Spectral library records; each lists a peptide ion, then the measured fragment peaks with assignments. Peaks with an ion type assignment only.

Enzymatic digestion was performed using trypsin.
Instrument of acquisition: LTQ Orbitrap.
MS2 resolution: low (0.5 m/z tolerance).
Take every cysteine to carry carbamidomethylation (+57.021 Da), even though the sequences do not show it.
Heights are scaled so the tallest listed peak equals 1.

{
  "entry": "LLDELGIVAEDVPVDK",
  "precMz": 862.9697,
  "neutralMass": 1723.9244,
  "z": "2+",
  "peak_list": {"1267.73": [1.00, "b(12)+"],"458.43": [0.73, "y(4)+"],"853.58": [0.58, "b(8)+"],"971.66": [0.13, "y(9)+"],"801.43": [0.13, "y(7)+"],"1141.62": [0.10, "y(11)+"],"1268.80": [0.09, "b(12)+ isotope"],"1168.63": [0.09, "b(11)+"],"754.40": [0.08, "b(7)+"],"557.39": [0.07, "y(5)+"],"924.64": [0.06, "b(9)+"],"539.36": [0.06, "y(5)-H2O+"],"672.46": [0.06, "y(6)+"],"802.54": [0.04, "y(7)+ isotope"],"749.90": [0.04, "y(14)++"]}
}
Reliability: 99%